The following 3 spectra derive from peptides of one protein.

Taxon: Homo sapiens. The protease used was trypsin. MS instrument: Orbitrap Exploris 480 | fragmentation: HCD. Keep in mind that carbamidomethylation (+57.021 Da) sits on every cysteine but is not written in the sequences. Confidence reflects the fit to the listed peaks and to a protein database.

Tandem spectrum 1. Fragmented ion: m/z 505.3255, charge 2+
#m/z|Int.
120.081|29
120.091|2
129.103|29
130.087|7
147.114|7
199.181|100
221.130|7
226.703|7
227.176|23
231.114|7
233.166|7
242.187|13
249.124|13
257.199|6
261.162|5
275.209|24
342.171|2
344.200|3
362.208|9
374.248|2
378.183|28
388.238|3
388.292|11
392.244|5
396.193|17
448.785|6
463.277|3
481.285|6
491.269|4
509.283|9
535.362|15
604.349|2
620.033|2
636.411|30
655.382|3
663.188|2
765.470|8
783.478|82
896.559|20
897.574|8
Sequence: LLFTFLKK (firm)
Fragment ions: y1 147.114 | y2 275.209 | y3 388.292 | y4 535.362 | y5 636.411 | y6 783.478 | y6++ 392.244 | y7 896.559 | y7++ 448.785 | b2 227.176 | b3 374.248 | y1-H2O 129.103 | y1-NH3 130.087 | y2-H2O 257.199 | y6-H2O 765.470 | b5-H2O 604.349 | a2 199.181 | internal-FT-CO 221.130 | internal-FT-H2O 231.114 | internal-LF-CO 233.166 | internal-LK 242.187 | internal-FT 249.124 | internal-LF 261.162 | internal-LFT-H2O 344.200 | internal-LFT 362.208 | internal-FTF-H2O 378.183 | internal-FTF 396.193 | immonium F 120.081

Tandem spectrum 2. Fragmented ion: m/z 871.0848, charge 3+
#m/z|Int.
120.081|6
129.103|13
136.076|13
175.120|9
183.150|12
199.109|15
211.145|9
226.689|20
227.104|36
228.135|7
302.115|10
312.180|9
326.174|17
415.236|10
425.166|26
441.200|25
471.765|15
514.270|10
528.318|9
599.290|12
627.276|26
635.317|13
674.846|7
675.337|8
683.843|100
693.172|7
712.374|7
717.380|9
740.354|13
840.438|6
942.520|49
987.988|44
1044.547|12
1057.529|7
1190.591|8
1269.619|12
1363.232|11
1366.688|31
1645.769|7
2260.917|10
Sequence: PEVDWIVQYDPPDDPKEYIHR (firm)
Fragment ions: y1 175.120 | y2 312.180 | y5 717.380 | y7 942.520 | y7++ 471.765 | y8 1057.529 | y10 1269.619 | y10++ 635.317 | y11 1366.688 | y11++ 683.843 | b2 227.104 | b3 326.174 | b4 441.200 | b5 627.276 | b6 740.354 | y11-H2O++ 674.846 | y11-NH3++ 675.337 | a2 199.109 | a5 599.290 | a6 712.374 | internal-VQ 228.135 | internal-DW 302.115 | internal-DPPD 425.166 | internal-VDWI 514.270 | immonium Y 136.076

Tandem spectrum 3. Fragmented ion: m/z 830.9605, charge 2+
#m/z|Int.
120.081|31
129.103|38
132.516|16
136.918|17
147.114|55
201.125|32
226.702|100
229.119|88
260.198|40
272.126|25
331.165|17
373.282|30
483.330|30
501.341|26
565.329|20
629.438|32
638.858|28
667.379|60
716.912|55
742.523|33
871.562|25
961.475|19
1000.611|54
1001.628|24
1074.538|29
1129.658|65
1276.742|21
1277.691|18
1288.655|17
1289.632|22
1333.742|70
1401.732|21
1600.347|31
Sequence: LDVGFEEELKQIIK (firm)
Fragment ions: y1 147.114 | y2 260.198 | y3 373.282 | y4 501.341 | y5 629.438 | y6 742.523 | y7 871.562 | y8 1000.611 | y9 1129.658 | y9++ 565.329 | y10++ 638.858 | y11 1333.742 | y11++ 667.379 | y12++ 716.912 | b2 229.119 | b11 1288.655 | b12 1401.732 | y1-H2O 129.103 | y4-H2O 483.330 | a2 201.125 | internal-DVG 272.126 | immonium F 120.081

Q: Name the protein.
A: ATP-dependent RNA helicase DDX18 (DDX18, Q9NVP1).

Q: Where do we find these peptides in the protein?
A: LDVGFEEELKQIIK (339-352), LLFTFLKK (415-422), PEVDWIVQYDPPDDPKEYIHR (492-512).

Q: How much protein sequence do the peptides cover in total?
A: 6% coverage, from 43 of 670 residues.